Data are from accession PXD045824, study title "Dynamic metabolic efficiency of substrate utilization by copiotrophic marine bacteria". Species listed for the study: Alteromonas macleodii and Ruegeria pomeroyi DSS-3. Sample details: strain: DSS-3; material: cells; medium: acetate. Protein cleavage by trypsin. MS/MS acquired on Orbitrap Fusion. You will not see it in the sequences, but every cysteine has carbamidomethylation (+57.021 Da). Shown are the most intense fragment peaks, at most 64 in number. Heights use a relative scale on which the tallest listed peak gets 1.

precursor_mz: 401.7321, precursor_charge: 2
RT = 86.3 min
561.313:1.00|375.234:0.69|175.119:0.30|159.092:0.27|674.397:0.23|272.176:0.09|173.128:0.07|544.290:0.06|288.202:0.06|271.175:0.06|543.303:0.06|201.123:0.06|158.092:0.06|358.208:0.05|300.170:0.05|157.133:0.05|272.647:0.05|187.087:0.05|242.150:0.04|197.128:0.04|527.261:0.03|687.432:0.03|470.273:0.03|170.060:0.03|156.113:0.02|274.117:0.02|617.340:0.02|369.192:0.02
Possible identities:
1. GALWSLR	confident, 99%
Calculated mass: 801.4497 Da | Explained intensity: 91% | Cleavages seen: 5 of 6 | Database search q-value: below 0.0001 | Protein match: Oxidoreductase, FAD-binding protein (SPO3067, Q5LNY6) | Protein positions: 326-332 | Taxon: Ruegeria pomeroyi
Fragment ions:
m/z 158.092: y1-NH3
m/z 159.092: imm W
m/z 173.128: int. SL-CO
m/z 175.119: y1
m/z 201.123: int. SL
m/z 242.150: b3
m/z 271.175: y2-NH3
m/z 272.176: int. LW-CO
m/z 272.647: y4-NH3²⁺
m/z 274.117: int. WS
m/z 288.202: y2
m/z 300.170: int. LW
m/z 358.208: y3-NH3
m/z 375.234: y3
m/z 543.303: y4-H2O
m/z 544.290: y4-NH3
m/z 561.313: y4
m/z 674.397: y5